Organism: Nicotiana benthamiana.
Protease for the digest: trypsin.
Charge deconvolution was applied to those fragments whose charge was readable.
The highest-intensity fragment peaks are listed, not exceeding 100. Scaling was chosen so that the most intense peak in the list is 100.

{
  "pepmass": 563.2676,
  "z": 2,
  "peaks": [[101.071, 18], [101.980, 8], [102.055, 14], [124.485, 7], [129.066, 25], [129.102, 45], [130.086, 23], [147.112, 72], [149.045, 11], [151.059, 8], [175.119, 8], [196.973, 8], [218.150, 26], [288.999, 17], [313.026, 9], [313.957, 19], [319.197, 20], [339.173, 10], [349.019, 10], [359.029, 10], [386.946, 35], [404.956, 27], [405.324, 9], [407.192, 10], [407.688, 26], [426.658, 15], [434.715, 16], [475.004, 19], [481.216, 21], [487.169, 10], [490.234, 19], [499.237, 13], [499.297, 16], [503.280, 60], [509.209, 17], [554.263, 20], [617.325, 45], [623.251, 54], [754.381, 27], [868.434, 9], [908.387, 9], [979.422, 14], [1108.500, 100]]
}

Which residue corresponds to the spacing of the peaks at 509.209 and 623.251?
Difference 114.042, in line with asparagine (N) (residue mass 114.043).

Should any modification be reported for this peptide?
None to report.

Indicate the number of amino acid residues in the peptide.
Number of residues: 11.

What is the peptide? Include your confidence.
1) GAENHNPSTAK - 99%

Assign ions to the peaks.
a2 = 101.071; Imm-E = 102.055; b2 = 129.066; y1-H2O = 129.102; y1-NH3 = 130.086; y1 = 147.112; y2 = 218.150; y3 = 319.197; y8^2 = 434.715; a5 = 481.216; y9-H2O^2 = 490.234; y9^2 = 499.237; y5 = 503.280; b5 = 509.209; precursor-H2O^2 = 554.263; y6 = 617.325; b6 = 623.251; y7 = 754.381; y8 = 868.434; b9 = 908.387; b10 = 979.422